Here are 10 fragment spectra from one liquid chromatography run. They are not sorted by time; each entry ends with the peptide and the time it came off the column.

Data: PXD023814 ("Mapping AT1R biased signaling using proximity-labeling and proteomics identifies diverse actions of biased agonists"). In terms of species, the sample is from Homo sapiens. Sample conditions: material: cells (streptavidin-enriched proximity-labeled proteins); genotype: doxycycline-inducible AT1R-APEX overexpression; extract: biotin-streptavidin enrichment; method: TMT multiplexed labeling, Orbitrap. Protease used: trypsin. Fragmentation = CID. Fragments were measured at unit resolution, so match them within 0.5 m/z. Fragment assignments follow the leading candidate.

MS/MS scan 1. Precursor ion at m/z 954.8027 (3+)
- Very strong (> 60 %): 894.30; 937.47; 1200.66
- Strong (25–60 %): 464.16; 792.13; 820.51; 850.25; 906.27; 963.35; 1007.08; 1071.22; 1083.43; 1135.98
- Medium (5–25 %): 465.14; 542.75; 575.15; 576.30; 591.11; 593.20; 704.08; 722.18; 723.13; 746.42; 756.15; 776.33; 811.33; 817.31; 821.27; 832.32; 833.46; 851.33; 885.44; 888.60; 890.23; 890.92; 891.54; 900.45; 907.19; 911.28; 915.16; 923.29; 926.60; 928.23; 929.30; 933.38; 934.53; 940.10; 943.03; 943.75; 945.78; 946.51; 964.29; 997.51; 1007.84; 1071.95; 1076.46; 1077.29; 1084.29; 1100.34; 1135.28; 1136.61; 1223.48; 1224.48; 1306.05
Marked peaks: y5 = 593.20, y6 +E = 722.18, y7 +Q = 850.25, y8 +L = 963.35, y9 +I = 1076.46, y10 +F = 1223.48, y15²⁺ = 890.23, b8 = 1083.43, b13²⁺ = 820.51, b14²⁺ +F = 894.30, b16²⁺ +IL = 1007.08, b18²⁺ +QE = 1135.98, b21²⁺ +EPN = 1306.05, y5-H2O = 575.15, b13-H2O²⁺ = 811.33, y4 or b2 = 464.16, b6-NH3 or y7-H2O = 832.32, b17²⁺ or y18²⁺ = 1071.22, y7+i = 851.33, y8+i = 964.29, b8+i = 1084.29
Possible peptides:
1) [+229.1629]-HPVTGQFSPENSEFILQEEPNPH [99%]
RT (min): 50.0

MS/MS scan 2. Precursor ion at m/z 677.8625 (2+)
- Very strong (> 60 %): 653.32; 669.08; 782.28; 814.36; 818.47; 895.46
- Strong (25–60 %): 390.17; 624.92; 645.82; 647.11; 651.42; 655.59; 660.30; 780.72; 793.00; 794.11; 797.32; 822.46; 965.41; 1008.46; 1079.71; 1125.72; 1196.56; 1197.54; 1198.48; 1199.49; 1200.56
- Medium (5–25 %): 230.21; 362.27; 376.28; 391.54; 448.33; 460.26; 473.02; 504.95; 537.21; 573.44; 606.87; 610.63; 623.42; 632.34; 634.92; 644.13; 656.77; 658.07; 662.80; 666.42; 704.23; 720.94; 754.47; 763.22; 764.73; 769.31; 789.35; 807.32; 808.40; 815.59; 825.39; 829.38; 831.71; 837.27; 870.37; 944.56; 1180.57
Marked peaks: y4 = 460.26, y5 +I = 573.44, y6 +M = 704.23, y7 +N = 818.47, y8 +F = 965.41, b1 +[+229.1629]-C[+57.0215] = 390.17, b2 +F = 537.21, b3 +N = 651.42, b4 +M = 782.28, b5 +I = 895.46, b6 +L = 1008.46, b7 +A = 1079.71, b8 +T = 1180.57, a1 = 362.27, a3 = 623.42, precursor-H2O²⁺ = 669.08
Possible peptides:
1) [+229.1629]-C[+57.0215]FNMILATR [99%]
RT (min): 51.1

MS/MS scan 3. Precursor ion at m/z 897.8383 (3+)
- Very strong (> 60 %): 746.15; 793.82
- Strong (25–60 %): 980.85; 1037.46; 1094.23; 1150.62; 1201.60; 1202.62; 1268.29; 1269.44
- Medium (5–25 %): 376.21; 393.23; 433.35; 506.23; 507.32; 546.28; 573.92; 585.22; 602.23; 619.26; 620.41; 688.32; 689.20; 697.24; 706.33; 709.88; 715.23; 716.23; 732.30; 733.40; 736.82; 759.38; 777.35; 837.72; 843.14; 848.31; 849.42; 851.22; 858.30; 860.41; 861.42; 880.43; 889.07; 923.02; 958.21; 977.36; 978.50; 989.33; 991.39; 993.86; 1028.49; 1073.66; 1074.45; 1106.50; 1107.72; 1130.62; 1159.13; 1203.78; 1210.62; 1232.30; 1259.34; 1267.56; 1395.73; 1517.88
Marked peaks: y1 +K[+229.1629] = 376.21, y2 +G = 433.35, y3 +L = 546.28, y4 +W = 732.30, y5 +Q = 860.41, y6 +M = 991.39, y8 +PL = 1201.60, y11²⁺ +IRD = 793.82, y12²⁺ +E = 858.30, y14²⁺ +AE = 958.21, y15²⁺ +A = 993.86, y16²⁺ +S = 1037.46, y18²⁺ +LL = 1150.62, b1 +[+229.1629]-Y = 393.23, b2 +L = 506.23, b3 +L = 619.26, b4 +S = 706.33, b5 +A = 777.35, b6 +A = 848.31, b7 +E = 977.36, b8 +E = 1106.50, b11²⁺ +IRD = 746.15, b13²⁺ +PL = 851.22, b15²⁺ +MQ = 980.85, b16²⁺ +W = 1073.66, b5-H2O = 759.38, b10²⁺ or b4-H2O = 688.32, b2+i = 507.32, b3+i = 620.41, y4+i = 733.40, b7+i = 978.50
Possible peptides:
1) [+229.1629]-YLLSAAEEIRDPLMQWLGK[+229.1629] [99%]
RT (min): 104.7

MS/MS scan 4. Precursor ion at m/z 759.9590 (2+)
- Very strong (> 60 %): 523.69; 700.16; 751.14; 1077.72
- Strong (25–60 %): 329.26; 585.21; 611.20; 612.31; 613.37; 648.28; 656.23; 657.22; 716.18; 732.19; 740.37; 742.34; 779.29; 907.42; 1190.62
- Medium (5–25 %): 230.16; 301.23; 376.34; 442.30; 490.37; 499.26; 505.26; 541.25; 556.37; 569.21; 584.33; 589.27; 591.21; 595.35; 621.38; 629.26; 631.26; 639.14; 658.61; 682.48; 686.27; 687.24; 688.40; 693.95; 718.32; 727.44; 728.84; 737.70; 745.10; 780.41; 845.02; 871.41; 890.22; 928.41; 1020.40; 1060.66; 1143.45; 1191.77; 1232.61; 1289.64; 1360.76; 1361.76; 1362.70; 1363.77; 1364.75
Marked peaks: y1 +K[+229.1629] = 376.34, y2 +N = 490.37, y3 +T = 591.21, y4 +G = 648.28, y5 +M = 779.29, y6 +Q = 907.42, y7 +L = 1020.40, y9 +IG = 1190.62, b1 +[+229.1629]-V = 329.26, b2 +I = 442.30, b3 +G = 499.26, b5 +LQ = 740.37, b6 +M = 871.41, b7 +G = 928.41, b9 +TN = 1143.45, y4-NH3 = 631.26, y8-NH3 = 1060.66, a1 = 301.23, a4 = 584.33, precursor-H2O²⁺ = 751.14, y5+i = 780.41, y9+i = 1191.77
Possible peptides:
1) [+229.1629]-VIGLQMGTNK[+229.1629] [99%]
RT (min): 46.7

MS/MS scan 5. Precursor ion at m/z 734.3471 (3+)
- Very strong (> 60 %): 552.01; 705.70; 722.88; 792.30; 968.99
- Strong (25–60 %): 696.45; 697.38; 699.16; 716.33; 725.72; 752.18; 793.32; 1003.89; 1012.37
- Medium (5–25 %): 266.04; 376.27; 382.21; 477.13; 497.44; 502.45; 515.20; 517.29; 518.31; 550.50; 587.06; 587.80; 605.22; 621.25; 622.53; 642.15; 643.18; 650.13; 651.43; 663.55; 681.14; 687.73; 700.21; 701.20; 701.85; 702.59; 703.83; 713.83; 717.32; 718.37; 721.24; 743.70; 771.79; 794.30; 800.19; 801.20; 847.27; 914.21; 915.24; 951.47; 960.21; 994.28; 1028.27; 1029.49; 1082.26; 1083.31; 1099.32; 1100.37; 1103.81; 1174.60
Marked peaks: y2 +SC[+57.0215] = 266.04, y6 = 642.15, y7 +G = 699.16, y8 +T = 800.19, y9 +N = 914.21, y10 +N = 1028.27, y10²⁺ = 515.20, y11 +A = 1099.32, y14²⁺ +PNV = 705.70, b3 +[+229.1629]-YQE = 650.13, b4 +A = 721.24, b5 +A = 792.30, b9²⁺ = 587.06, b12²⁺ +NNT = 752.18, b18²⁺ = 1012.37, y7-H2O = 681.14, y6+i = 643.18, y7+i = 700.21, b5+i = 793.32, y11+i = 1100.37
Possible peptides:
1) [+229.1629]-YQEAAPNVANNTGPHAASC[+57.0215] [99%]
RT (min): 18.3

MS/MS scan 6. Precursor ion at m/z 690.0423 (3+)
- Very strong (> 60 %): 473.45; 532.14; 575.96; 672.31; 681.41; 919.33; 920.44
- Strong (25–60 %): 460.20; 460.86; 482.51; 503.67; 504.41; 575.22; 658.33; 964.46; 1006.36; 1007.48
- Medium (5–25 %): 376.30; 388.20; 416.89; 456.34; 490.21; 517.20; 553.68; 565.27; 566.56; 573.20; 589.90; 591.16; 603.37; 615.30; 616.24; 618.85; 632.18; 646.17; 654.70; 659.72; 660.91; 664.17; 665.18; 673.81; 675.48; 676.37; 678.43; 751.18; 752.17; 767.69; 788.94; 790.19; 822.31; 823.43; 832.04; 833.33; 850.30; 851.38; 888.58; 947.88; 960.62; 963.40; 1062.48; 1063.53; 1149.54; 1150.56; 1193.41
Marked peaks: y3 +NVR = 388.20, y4 +E = 517.20, y5 +F = 664.17, y6 +S = 751.18, y6²⁺ = 376.30, y7 +A = 822.31, y8 +P = 919.33, y8²⁺ = 460.20, y9 +S = 1006.36, y9²⁺ = 503.67, y10²⁺ +V = 553.68, b2 +[+229.1629]-LI = 456.34, b3 +C[+57.0215] = 616.24, b5 +FS = 850.30, b6 +L = 963.40, b7 +V = 1062.48, b8 +S = 1149.54, b8²⁺ = 575.22, y5-H2O = 646.17, b13-H2O²⁺ = 832.04
Possible peptides:
1) [+229.1629]-LIC[+57.0215]FSLVSPASFENVR [99%]
RT (min): 90.8

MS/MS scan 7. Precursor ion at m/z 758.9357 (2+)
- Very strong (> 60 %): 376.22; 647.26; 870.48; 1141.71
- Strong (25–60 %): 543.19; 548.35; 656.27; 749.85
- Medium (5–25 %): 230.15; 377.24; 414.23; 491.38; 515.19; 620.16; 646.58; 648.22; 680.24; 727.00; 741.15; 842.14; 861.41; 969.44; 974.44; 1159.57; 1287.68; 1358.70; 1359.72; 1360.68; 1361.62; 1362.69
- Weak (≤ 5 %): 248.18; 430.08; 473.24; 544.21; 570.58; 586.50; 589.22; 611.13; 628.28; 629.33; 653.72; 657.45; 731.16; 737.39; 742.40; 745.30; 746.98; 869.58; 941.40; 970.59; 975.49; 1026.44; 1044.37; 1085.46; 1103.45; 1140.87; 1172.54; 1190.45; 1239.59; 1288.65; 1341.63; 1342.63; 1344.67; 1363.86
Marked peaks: y1 +K[+229.1629] = 376.22, y3 +GD = 548.35, y4 +V = 647.26, y6 +VD = 861.41, y7 +I = 974.44, y8 +E = 1103.45, b2 +[+229.1629]-PS = 414.23, b3 +E = 543.19, b4 +I = 656.27, b6 +VD = 870.48, b7 +V = 969.44, b8 +G = 1026.44, b9 +D = 1141.71, y2-H2O = 473.24, y5-NH3 = 745.30, y8-H2O = 1085.46, y9-H2O = 1172.54, b5-H2O = 737.39, a3 = 515.19, a4 = 628.28, precursor-H2O²⁺ = 749.85, y1+i = 377.24, b3+i = 544.21, y4+i = 648.22, b4+i = 657.45, b7+i = 970.59, y7+i = 975.49
Possible peptides:
1) [+229.1629]-PSEIVDVGDK[+229.1629] [99%]
RT (min): 38.4

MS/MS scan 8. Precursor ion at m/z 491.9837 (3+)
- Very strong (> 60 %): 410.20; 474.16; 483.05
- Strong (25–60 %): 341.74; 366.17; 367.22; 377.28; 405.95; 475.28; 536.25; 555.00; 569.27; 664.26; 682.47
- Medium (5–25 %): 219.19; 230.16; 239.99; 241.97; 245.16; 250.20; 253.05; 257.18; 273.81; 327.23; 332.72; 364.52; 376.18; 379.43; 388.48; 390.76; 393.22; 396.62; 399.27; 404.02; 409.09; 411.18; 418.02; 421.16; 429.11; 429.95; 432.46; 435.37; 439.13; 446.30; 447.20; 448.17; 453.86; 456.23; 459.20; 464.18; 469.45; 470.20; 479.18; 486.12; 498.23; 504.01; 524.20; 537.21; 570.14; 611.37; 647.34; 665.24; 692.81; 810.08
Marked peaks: y2 +PH = 253.05, y3 +L = 366.17, y4 +L = 479.18, y5 +G = 536.25, y6 +Q = 664.26, y6²⁺ = 332.72, b2 +[+229.1629]-LL = 456.23, b3 +L = 569.27, b4 +L = 682.47, b5²⁺ +Q = 405.95, b7²⁺ +QG = 498.23, b8²⁺ +L = 555.00, b9²⁺ +L = 611.37, precursor-H2O³⁺ = 486.12, y5+i = 537.21, y6+i = 665.24
Possible peptides:
1) [+229.1629]-LLLLQQGLLPH [99%]
RT (min): 86.4

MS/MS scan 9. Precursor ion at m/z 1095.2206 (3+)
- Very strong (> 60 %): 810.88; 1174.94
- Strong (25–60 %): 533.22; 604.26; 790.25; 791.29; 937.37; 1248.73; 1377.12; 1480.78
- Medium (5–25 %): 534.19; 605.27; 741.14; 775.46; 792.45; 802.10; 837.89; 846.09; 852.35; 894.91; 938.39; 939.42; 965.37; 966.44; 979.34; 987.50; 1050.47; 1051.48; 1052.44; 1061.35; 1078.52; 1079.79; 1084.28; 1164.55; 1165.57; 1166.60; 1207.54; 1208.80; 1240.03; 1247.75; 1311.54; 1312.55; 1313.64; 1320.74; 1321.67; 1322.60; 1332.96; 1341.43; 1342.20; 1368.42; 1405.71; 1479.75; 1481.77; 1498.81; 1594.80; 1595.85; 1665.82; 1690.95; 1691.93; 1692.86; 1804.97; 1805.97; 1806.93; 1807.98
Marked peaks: y4 = 533.22, y6 +WA = 790.25, y7 +F = 937.37, y8 +L = 1050.47, y9 +N = 1164.55, y10 +F = 1311.54, y12 +PA = 1479.75, b6 = 852.35, b7 +L = 965.37, b8 +L = 1078.52, b10 +EL = 1320.74, b13²⁺ +NNA = 810.88, b14 +A = 1690.95, b14²⁺ = 846.09, b15 +N = 1804.97, b17²⁺ +PA = 987.50, b21²⁺ = 1247.75, y5 or b4 = 604.26, b9 or y21-H2O²⁺ = 1207.54, y4+i = 534.19, y7+i = 938.39, b7+i = 966.44, b10+i = 1321.67
Possible peptides:
1) [+229.1629]-ATSDFTLLELNNAANPAFNLFWAGWDR [99%]
RT (min): 109.2

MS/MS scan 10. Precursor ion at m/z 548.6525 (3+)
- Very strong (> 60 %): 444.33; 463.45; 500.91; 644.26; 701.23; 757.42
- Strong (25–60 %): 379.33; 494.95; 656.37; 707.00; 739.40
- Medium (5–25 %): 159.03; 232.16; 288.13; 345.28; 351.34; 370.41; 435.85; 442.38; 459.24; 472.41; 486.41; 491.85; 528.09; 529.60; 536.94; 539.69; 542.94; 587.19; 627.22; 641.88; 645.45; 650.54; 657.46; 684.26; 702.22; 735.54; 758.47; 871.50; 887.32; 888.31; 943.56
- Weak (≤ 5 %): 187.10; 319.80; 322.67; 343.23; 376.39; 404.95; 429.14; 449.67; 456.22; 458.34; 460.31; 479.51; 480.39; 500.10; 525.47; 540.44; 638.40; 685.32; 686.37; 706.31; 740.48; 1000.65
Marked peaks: y2 +GR = 232.16, y3 +I = 345.28, y4 +N = 459.24, y5 +Q = 587.19, y6 +G = 644.26, y6²⁺ = 322.67, y7 +G = 701.23, y7²⁺ = 351.34, y8 +W = 887.32, y8²⁺ = 444.33, y9²⁺ +T = 494.95, b1 +[+229.1629]-I = 343.23, b2 +V = 442.38, b4 +TI = 656.37, b5 +T = 757.42, b5²⁺ = 379.33, b6 +W = 943.56, b6²⁺ = 472.41, b7 +G = 1000.65, b7²⁺ = 500.91, b8²⁺ +G = 529.60, b10²⁺ +QN = 650.54, b11²⁺ +I = 707.00, b12²⁺ +G = 735.54, y7-NH3 = 684.26, b4-H2O = 638.40, b5-H2O = 739.40, b6-H2O²⁺ = 463.45, imm(W) = 159.03, y4+i = 460.31, y6+i = 645.45, b4+i = 657.46, y7-NH3+i = 685.32, y7+i = 702.22, b5-H2O+i = 740.48, b5+i = 758.47, y8+i = 888.31
Possible peptides:
1) [+229.1629]-IVTITWGGQNIGR [99%]
RT (min): 59.3